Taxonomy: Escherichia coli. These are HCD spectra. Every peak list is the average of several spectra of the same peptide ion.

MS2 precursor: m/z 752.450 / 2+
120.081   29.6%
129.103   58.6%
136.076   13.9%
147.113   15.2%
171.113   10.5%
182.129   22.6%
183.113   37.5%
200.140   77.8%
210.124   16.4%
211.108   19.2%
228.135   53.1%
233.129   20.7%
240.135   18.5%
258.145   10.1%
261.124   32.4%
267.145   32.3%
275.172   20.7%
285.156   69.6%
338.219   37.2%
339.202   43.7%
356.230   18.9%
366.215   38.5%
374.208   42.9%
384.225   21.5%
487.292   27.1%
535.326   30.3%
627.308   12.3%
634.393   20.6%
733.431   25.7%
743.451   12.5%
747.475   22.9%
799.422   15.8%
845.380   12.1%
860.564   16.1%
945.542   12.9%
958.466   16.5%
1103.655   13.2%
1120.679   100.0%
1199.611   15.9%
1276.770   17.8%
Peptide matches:
1. QVGVPYIIVFLN(me)K 99%
Modifications: methylation on N12 | Elemental formula: C74H118N16O17 | Monoisotopic mass: 1502.8861 Da
Assignments:
ion	m/z
immonium F	120.081
y1-H2O	129.103
immonium Y	136.076
y1	147.113
a2	200.140
b2-H2O	210.124
b2-NH3	211.108
b2	228.135
int(PY-CO)	233.129
y2-NH3	258.145
int(PY)	261.124
b3-H2O	267.145
y2	275.172
b3	285.156
a4	356.230
b4-H2O	366.215
int(PYI)	374.208
b4	384.225
int(PYII)	487.292
y4	535.326
y5	634.393
int(PYIIVF)	733.431
p-H2O²⁺	743.451
y6	747.475
y7	860.564
y9-NH3	1103.655
y9	1120.679
y11	1276.770